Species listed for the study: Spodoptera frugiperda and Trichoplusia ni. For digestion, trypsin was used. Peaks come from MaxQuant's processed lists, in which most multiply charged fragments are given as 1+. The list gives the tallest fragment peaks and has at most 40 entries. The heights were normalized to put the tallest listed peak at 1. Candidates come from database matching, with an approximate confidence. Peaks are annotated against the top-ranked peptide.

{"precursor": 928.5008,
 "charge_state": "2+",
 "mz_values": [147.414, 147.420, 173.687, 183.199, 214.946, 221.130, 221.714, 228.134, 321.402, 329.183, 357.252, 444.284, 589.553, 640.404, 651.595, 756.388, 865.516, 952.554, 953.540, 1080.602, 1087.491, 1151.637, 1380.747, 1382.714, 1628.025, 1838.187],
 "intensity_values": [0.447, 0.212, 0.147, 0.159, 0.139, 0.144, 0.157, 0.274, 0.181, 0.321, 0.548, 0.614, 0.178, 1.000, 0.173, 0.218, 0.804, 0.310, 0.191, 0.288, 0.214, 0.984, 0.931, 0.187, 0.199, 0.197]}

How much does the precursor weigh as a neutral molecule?
Evaluating 2 × (m/z − 1.00728) gives 1854.987 Da.

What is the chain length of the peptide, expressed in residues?
The peptide is 17 residues long.

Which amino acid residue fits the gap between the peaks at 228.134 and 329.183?
Peak-to-peak difference 101.049; matches threonine (T), residue mass 101.048.

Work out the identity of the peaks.
ion	m/z
b2	228.134
b3	329.183
y3	357.252
y4	444.284
y6	640.404
y8	865.516
y9	952.554
y10	1080.602
y11	1151.637
y13	1380.747

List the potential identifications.
INTFTQAQSPQPVSPIK
Posterior probability: 0.99